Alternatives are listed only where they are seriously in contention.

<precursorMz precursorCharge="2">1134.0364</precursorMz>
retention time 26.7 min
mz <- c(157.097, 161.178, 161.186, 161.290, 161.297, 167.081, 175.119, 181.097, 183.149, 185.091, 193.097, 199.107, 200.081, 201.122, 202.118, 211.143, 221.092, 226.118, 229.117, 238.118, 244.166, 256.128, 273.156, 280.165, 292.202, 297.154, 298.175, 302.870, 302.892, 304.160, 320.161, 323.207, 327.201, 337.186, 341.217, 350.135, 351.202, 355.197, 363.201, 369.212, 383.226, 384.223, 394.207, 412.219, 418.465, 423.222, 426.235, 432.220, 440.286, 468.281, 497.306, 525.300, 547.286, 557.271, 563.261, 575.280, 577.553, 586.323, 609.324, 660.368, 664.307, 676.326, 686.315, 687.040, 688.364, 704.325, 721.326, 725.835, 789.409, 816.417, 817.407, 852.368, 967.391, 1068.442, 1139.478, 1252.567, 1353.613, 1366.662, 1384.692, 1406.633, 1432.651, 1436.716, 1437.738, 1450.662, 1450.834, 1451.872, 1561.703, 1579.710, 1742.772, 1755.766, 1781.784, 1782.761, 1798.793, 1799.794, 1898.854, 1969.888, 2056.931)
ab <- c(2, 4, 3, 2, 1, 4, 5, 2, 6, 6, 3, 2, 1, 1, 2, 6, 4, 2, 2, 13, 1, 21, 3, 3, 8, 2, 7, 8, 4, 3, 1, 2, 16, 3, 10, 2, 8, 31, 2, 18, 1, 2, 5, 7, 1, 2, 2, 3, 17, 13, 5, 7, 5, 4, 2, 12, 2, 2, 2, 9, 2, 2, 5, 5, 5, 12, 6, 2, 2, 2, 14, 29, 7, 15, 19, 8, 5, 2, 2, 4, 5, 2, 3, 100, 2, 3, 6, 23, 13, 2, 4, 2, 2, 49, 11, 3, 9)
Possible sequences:
1. IPSAVGYQ(+0.98)PTLATDMGTMQER: 0.99
Mods: deamidation on Q8 | Precursor mass error: -1.2 ppm | Matched intensity: 80% | Backbone bonds with an ion: 19 of 20 | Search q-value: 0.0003 | From protein: ATP synthase F(1) complex catalytic subunit beta, mitochondrial (Atp5f1b, P56480) | Organism: Mus musculus | Order taken from the database: I1-P2
Interpreted peaks: 1450.66 [y13] | 1799.79 [y16] | 355.20 [int(PSAV)] | 852.37 [y7] | 1579.71 [y14] | 256.13 [int(PSA)] | 1139.48 [y10] | 369.21 [b4] | 440.29 [a5] | 1068.44 [y9] | 817.41 [b8] | 238.12 [int(PSA-H2O)] | 1742.77 [y15] | 468.28 [b5] | 575.28 [int(PSAVGY)] | 1898.85 [y17] | 341.22 [a4] | 2056.93 [y19] | 660.37 [a7] | 1252.57 [y11] | 351.20 [b4-H2O] | 967.39 [y8] | 412.22 [int(PSAVG)] | 525.30 [b6] | 298.18 [b3] | 1561.70 [y14-H2O] | 211.14 [b2] | 721.33 [y6] | 185.09 [int(PS)] | 183.15 [a2] | 1432.65 [y13-H2O] | 175.12 [y1] | 1353.61 [y12] | 688.36 [b7] | 497.31 [a6] | 221.09 [int(GY)] | 167.08 [int(PS-H2O)] | 1781.78 [y16-H2O] | 1969.89 [y18] | 280.17 [b3-H2O] | 193.10 [int(GY-CO)] | 432.22 [y3] | 304.16 [y2] | 789.41 [a8] | 563.26 [y4] | 199.11 [int(PT)] | 350.14 [int(GYQ(+0.98))] | 157.10 [int(VG)] | 1782.76 [y16-NH3] | 664.31 [y5] | 181.10 [int(PT-H2O)] | 725.84 [y13++] | 383.23 [int(PTLA)] | 320.16 [int(VGY)]

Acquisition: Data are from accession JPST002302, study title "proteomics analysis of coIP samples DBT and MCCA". Sampled organism(s): Mus musculus. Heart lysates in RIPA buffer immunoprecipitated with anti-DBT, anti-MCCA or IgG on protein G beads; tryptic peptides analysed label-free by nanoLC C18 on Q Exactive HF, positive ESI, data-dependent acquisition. Conditions of this sample: genotype: wild type; treatment: IgG control pull-down. Enzyme: trypsin. Fragmentation: HCD.